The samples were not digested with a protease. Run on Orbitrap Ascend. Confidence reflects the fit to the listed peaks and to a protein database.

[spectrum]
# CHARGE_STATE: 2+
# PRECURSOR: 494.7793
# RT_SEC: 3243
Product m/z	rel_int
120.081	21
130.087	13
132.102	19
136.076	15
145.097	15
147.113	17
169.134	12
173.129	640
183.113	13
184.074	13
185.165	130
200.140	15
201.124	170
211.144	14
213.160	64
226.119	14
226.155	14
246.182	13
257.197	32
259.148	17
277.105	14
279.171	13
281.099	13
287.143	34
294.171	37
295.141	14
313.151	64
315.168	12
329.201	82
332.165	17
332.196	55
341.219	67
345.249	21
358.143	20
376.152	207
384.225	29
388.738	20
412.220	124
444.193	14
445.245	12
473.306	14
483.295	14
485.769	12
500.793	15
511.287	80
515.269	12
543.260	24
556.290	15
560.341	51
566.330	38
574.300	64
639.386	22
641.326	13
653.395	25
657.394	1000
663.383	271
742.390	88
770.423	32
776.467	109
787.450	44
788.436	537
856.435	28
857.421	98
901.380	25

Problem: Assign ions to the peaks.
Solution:
130.087	y1-NH3
147.113	y1
173.129	a2
183.113	b2-H2O
201.124	b2
246.182	y2
295.141	int PSQ-H2O
313.151	int PSQ
315.168	int SQV
329.201	y6(2+)
332.165	b3
345.249	y3
412.220	int PSQV
444.193	int MPSQ
473.306	y4
485.769	precursor-H2O(2+)
511.287	int PSQVV
560.341	y5
639.386	y6-H2O
657.394	y6
770.423	y7-H2O
788.436	y7

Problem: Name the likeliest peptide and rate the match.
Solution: SLMPSQVVK (0.99)

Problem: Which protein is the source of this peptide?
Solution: EH domain-containing protein 1 (EHD1, Q9H4M9), residues 402 to 410.

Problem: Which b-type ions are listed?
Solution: b2 and b3.

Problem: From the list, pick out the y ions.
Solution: y1, y2, y3, y4, y5, y6 and y7.

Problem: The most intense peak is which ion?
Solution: The peak at m/z 657.394 comes from y6, that is, the last 6 residues (PSQVVK), charge 1+.